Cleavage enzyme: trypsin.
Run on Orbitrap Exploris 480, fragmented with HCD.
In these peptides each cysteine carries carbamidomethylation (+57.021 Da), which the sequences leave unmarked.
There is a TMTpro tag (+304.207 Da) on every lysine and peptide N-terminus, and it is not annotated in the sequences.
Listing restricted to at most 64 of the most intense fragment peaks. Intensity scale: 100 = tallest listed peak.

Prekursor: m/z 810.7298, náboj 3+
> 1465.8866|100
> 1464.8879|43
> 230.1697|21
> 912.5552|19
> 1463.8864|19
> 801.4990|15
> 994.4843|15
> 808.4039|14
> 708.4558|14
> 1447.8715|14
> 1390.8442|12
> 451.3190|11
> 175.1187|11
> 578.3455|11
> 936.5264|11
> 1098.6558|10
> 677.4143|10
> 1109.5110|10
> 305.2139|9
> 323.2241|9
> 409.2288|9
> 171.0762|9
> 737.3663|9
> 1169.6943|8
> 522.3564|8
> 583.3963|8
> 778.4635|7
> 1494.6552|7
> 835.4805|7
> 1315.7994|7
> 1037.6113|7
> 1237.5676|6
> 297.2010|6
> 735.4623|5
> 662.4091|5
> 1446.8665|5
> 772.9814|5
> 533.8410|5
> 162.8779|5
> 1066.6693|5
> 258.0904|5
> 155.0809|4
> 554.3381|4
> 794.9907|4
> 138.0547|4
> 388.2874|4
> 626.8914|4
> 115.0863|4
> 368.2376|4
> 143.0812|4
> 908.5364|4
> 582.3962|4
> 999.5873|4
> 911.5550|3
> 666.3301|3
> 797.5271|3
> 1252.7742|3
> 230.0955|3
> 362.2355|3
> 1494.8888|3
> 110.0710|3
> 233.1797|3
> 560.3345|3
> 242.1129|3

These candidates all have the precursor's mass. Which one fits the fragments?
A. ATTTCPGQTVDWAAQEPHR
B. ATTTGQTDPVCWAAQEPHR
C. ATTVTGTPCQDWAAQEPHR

Option: C; peptide: ATTVTGTPCQDWAAQEPHR.

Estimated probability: 99%
Peak labels: 110.0710 = immonium H, 175.1187 = y1, 305.2139 = cleaved tag, 409.2288 = y3, 560.3345 = b3-H2O, 578.3455 = b3, 666.3301 = y5, 677.4143 = b4, 737.3663 = y6, 778.4635 = b5, 808.4039 = y7, 835.4805 = b6, 908.5364 = a7, 936.5264 = b7, 994.4843 = y8, 1109.5110 = y9, 1237.5676 = y10, 1494.6552 = y12